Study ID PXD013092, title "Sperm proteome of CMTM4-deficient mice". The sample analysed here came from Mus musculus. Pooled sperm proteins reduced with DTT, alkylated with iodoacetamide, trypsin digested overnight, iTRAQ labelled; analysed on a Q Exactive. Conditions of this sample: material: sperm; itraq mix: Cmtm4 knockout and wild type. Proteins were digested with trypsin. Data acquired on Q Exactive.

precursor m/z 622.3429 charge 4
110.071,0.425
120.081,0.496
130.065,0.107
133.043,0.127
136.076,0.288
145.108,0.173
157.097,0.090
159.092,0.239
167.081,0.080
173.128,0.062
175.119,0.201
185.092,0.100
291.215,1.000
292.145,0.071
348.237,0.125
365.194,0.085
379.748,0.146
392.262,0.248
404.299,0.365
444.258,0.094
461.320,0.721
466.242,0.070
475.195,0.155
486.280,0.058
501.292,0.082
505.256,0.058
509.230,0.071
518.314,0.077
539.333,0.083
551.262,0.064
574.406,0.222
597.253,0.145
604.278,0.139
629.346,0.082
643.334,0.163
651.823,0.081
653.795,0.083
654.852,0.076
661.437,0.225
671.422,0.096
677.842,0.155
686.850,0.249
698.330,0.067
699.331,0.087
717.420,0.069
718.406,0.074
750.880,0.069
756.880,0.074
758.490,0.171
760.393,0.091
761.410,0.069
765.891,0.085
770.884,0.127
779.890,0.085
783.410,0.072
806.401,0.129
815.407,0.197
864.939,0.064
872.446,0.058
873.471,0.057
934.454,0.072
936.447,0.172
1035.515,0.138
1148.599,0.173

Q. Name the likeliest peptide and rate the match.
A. [iTRAQ4plex]-M[Oxidation]LISSEDVLHSWAVPSLGLK[iTRAQ4plex], very strong

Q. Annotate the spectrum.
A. immonium H = 110.071 | tag ion = 145.108 | internal PS-CO = 157.097 | immonium W = 159.092 | internal PS-H2O = 167.081 | internal PS = 185.092 | y1+ = 291.215 | b1+ = 292.145 | y6++ = 379.748 | y2+ = 404.299 | y3+ = 461.320 | b3+ = 518.314 | y4+ = 574.406 | b10++ = 643.334 | y5+ = 661.437 | b11-H2O++ = 677.842 | b11++ = 686.850 | y12-H2O++ = 717.420 | y6+ = 758.490 | b12-H2O++ = 770.884 | b12++ = 779.890 | b13-H2O++ = 806.401 | b13++ = 815.407 | b14++ = 864.939 | b7-CH4SO+ = 872.446 | b7+ = 936.447 | b8+ = 1035.515 | b9+ = 1148.599